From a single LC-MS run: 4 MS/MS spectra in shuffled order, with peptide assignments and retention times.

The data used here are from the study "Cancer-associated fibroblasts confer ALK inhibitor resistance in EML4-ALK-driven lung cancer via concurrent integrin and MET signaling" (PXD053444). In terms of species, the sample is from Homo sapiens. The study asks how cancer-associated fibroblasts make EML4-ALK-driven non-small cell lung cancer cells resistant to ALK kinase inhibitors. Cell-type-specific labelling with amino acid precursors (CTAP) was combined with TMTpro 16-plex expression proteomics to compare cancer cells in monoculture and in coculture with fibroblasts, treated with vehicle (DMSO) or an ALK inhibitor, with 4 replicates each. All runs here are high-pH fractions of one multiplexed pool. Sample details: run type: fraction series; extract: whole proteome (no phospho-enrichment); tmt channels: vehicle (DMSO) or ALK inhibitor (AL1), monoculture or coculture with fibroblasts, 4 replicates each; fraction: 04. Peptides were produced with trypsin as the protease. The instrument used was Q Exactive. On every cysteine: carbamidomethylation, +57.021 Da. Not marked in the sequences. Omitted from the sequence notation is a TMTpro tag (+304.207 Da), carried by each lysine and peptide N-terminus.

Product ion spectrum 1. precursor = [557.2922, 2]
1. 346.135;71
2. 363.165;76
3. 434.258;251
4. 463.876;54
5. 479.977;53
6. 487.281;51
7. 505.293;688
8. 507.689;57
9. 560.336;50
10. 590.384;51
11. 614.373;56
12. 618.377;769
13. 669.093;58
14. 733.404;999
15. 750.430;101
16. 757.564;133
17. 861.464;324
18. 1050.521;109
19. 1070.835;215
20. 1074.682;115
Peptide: EALDQSF 0.95
Annotation: 363.165 (y3-H2O), 434.258 (b1), 487.281 (b2-H2O), 505.293 (b2), 590.384 (a3), 618.377 (b3), 733.404 (b4), 861.464 (b5)
Retention time: 55.9 min

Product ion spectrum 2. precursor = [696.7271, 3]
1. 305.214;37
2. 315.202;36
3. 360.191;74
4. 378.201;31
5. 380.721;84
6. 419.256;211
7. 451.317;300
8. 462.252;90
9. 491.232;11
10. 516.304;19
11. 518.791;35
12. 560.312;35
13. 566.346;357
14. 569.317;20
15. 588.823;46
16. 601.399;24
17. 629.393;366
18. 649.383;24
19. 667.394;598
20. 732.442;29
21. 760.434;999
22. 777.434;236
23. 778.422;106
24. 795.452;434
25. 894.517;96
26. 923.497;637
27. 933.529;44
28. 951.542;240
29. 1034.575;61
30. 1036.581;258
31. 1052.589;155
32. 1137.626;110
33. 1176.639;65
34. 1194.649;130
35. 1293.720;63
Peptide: NPLMYLTGVQTDK 0.99
Annotation: 305.214 (tag ion), 360.191 (internal-YLT-H2O), 378.201 (internal-YLT), 419.256 (b1), 451.317 (y1), 516.304 (b2), 566.346 (y2), 601.399 (a3), 629.393 (b3), 649.383 (y3-H2O), 667.394 (y3), 732.442 (a4), 760.434 (b4), 777.434 (y4-H2O), 778.422 (y4-NH3), 795.452 (y4), 894.517 (y5), 923.497 (b5), 933.529 (y6-H2O), 951.542 (y6), 1034.575 (y7-H2O), 1036.581 (b6), 1052.589 (y7), 1137.626 (b7), 1176.639 (b8-H2O), 1194.649 (b8), 1293.720 (b9)
Retention time: 71.0 min

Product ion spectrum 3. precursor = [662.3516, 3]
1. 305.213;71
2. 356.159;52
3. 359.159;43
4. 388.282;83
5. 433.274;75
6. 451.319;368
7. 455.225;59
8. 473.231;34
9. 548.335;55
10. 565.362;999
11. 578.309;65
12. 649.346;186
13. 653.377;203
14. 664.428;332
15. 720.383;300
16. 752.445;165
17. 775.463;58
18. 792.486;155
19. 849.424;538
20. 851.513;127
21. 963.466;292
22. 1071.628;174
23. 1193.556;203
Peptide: QSEAENTEQVNK 0.99
Annotation: 305.213 (tag ion), 433.274 (b1), 451.319 (y1), 548.335 (y2-NH3), 565.362 (y2), 649.346 (b3), 664.428 (y3), 720.383 (b4), 775.463 (y4-NH3), 792.486 (y4), 849.424 (b5), 963.466 (b6), 1193.556 (b8)
Retention time: 33.1 min

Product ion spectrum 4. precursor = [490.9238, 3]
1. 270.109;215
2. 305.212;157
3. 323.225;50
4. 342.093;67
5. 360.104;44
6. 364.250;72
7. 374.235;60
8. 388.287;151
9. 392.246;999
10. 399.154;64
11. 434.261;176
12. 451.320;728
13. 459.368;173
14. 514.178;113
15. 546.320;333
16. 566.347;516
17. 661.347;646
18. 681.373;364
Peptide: SPGDEDDK 0.99
Annotation: 270.109 (internal-PGD), 305.212 (tag ion), 342.093 (internal-DED-H2O), 360.104 (internal-DED), 364.250 (a1), 392.246 (b1), 399.154 (internal-PGDE), 451.320 (y1), 514.178 (internal-PGDED), 546.320 (b3), 566.347 (y2), 661.347 (b4), 681.373 (y3)
Retention time: 31.0 min